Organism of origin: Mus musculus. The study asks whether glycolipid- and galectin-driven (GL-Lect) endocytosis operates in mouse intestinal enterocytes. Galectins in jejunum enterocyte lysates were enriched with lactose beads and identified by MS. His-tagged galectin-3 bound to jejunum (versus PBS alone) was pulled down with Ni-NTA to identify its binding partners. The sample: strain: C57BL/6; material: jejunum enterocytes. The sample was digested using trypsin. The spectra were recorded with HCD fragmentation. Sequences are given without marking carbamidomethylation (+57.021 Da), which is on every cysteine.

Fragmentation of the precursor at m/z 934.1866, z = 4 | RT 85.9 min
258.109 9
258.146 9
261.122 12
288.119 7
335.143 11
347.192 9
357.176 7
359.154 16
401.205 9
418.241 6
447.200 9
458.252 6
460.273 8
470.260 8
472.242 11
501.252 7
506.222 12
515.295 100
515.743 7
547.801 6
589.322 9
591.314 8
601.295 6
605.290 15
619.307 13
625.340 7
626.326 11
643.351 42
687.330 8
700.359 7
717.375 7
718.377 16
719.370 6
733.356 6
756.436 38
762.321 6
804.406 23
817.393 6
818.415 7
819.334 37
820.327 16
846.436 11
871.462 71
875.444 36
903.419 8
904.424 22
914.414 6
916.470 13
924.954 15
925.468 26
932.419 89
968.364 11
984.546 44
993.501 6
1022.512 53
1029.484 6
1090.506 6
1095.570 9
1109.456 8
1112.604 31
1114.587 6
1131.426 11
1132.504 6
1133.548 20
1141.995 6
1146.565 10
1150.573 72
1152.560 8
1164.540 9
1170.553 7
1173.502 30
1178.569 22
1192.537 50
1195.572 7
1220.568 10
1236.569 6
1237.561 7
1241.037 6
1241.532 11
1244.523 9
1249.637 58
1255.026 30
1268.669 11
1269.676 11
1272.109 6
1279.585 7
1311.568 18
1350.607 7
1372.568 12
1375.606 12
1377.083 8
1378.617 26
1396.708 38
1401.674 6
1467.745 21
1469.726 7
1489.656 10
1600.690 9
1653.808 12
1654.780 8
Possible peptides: unassigned
Observed mass: 3732.717 Da